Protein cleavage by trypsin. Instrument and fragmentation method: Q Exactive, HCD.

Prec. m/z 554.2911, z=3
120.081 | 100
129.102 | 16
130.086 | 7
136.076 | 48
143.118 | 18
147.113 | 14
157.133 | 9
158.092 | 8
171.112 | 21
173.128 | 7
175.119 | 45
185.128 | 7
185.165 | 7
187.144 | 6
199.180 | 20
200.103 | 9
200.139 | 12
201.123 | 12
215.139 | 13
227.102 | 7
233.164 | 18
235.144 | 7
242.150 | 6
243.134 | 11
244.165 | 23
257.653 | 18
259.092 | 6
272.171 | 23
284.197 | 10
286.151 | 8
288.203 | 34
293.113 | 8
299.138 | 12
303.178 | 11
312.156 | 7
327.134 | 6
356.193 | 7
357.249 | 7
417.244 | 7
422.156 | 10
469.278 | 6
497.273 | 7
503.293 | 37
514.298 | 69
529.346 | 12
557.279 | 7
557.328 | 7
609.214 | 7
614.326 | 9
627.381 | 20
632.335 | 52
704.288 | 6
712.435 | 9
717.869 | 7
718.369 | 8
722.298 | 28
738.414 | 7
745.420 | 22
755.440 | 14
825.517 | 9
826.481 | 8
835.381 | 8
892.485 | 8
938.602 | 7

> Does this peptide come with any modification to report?
Yes, specifically deamidation on N2.

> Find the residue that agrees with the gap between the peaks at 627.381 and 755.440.
Observed 128.059, residue mass 128.059, matched to glutamine (Q).

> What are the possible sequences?
LN[Deamidated]GSSFDIAQLPELR
P(correct): 0.95

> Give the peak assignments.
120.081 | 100 immonium F
129.102 | 16 ?
130.086 | 7 ?
136.076 | 48 ?
143.118 | 18 ?
147.113 | 14 ?
157.133 | 9 ?
158.092 | 8 y1-17
171.112 | 21 ?
173.128 | 7 ?
175.119 | 45 y1
185.128 | 7 ?
185.165 | 7 ?
187.144 | 6 ?
199.180 | 20 ?
200.103 | 9 ?
200.139 | 12 ?
201.123 | 12 a2
215.139 | 13 ?
227.102 | 7 ?
233.164 | 18 ?
235.144 | 7 ?
242.150 | 6 ?
243.134 | 11 ?
244.165 | 23 ?
257.653 | 18 y4(2+)
259.092 | 6 ?
272.171 | 23 ?
284.197 | 10 ?
286.151 | 8 ?
288.203 | 34 y2
293.113 | 8 ?
299.138 | 12 ?
303.178 | 11 ?
312.156 | 7 ?
327.134 | 6 ?
356.193 | 7 ?
357.249 | 7 ?
417.244 | 7 y3
422.156 | 10 ?
469.278 | 6 ?
497.273 | 7 y4-17
503.293 | 37 ?
514.298 | 69 y4
529.346 | 12 ?
557.279 | 7 ?
557.328 | 7 ?
609.214 | 7 ?
614.326 | 9 ?
627.381 | 20 y5
632.335 | 52 ?
704.288 | 6 b7-18
712.435 | 9 ?
717.869 | 7 ?
718.369 | 8 ?
722.298 | 28 b7
738.414 | 7 y6-17
745.420 | 22 ?
755.440 | 14 y6
825.517 | 9 ?
826.481 | 8 y7
835.381 | 8 b8
892.485 | 8 ?
938.602 | 7 ?

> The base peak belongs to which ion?
m/z 120.081 = immonium F; the immonium ion of phenylalanine.

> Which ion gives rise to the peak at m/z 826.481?
You are looking at y7 at m/z 826.481, which corresponds to the last 7 residues (AQLPELR), charge 1+.

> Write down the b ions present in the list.
b7 and b8.